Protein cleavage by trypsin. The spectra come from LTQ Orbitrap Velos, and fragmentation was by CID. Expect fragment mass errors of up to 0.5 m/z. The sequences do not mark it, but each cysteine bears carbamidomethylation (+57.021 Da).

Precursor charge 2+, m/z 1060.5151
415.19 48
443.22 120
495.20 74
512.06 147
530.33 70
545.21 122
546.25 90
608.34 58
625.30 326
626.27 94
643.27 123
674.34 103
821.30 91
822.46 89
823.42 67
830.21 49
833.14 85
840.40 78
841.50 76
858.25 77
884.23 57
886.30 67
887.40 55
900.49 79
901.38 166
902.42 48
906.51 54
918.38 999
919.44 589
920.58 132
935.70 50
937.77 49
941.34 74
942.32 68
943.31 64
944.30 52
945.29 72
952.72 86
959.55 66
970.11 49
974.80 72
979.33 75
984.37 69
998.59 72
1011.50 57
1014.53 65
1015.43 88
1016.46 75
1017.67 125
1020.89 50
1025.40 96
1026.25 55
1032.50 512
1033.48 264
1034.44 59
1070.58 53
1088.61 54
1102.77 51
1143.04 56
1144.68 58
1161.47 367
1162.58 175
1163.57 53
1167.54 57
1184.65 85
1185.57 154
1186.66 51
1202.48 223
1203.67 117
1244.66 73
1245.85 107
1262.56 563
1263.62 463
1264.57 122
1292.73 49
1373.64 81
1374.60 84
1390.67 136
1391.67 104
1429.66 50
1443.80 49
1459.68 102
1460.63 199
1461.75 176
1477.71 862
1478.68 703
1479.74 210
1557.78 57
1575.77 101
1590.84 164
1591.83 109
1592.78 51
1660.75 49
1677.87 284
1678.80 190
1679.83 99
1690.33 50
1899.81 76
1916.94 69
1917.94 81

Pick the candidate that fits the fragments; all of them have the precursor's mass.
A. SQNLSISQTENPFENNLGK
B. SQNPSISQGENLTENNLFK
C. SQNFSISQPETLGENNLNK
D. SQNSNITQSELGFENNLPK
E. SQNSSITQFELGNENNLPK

Option A. Match counts for b and y ions: 21 for A, 1 for B, 4 for C, 3 for D and 3 for E.

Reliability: very strong, 99%
Ion assignments: 918.38 y(8), 1477.71 y(13), 1478.68 y(13) isotope, 919.44 y(8) isotope, 1262.56 y(11), 1032.50 y(9), 1263.62 y(11) isotope, 1161.47 y(10), 625.30 b(6)-H2O, 1677.87 y(15), 1033.48 y(9) isotope, 1202.48 b(11), 1460.63 y(13)-NH3, 1678.80 y(15) isotope, 1461.75 y(13)-NH3 isotope, 1162.58 y(10) isotope, 901.38 y(8)-NH3, 1590.84 y(14), 1185.57 b(11)-NH3, 512.06 b(5)-H2O, 1390.67 y(12), 643.27 b(6), 545.21 y(5), 443.22 b(4), 1203.67 b(11) isotope, 1591.83 y(14) isotope, 1391.67 y(12) isotope, 674.34 y(6), 1459.68 y(13)-H2O, 1575.77 b(14), 821.30 y(7), 1015.43 y(9)-NH3, 1184.65 b(11)-H2O, 1374.60 y(12)-NH3 isotope, 1373.64 y(12)-NH3, 1917.94 b(17) isotope, 900.49 y(8)-H2O, 840.40 b(8)-H2O, 858.25 b(8), 1899.81 b(17)-NH3, 941.34 b(9)-H2O, 1244.66 y(11)-H2O, 530.33 b(5), 1916.94 b(17), 959.55 b(9), 1014.53 y(9)-H2O, 1557.78 b(14)-H2O, 1088.61 b(10), 1070.58 b(10)-H2O, 1186.66 b(11)-NH3 isotope, 1429.66 b(13)-NH3, 1660.75 y(15)-NH3, 415.19 a(4), 902.42 y(8)-NH3 isotope